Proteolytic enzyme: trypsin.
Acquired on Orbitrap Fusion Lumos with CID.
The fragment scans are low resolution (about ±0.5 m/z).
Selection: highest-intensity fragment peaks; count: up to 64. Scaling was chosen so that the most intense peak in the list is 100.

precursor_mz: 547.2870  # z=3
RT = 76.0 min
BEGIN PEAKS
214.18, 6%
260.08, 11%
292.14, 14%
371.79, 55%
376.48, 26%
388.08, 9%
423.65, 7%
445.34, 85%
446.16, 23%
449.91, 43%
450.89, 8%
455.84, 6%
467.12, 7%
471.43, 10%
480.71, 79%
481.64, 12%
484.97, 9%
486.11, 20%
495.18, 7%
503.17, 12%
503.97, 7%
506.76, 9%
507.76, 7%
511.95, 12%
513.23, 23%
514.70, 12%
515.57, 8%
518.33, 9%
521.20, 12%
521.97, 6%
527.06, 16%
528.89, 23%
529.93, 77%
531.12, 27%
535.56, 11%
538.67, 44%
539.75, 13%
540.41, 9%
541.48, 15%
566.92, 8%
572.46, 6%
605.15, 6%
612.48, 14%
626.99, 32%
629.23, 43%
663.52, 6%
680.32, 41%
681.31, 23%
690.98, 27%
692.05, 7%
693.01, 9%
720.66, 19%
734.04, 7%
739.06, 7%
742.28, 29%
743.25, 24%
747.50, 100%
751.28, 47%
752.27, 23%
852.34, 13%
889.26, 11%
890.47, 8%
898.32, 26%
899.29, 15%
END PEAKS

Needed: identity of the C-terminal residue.
Lysine, K.

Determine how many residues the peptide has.
The peptide is 14 residues long.

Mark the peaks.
[(260.08, "y2 +IK"), (388.08, "y3 +Q"), (680.32, "y5 +EY"), (751.28, "y6 +A"), (898.32, "y7 +F"), (449.91, "y7++"), (629.23, "b6"), (742.28, "b7 +L"), (371.79, "b7++"), (445.34, "b8++ +F"), (480.71, "b9++ +A"), (626.99, "b11++ +EY"), (690.98, "b12++ +Q"), (747.50, "b13++ +I"), (541.48, "prec-H2O+++"), (681.31, "y5 iso1"), (752.27, "y6 iso1"), (899.29, "y7 iso1")]

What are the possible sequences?
HGLGTYLFAEYQIK
Confidence: 99%
Close rivals: none in contention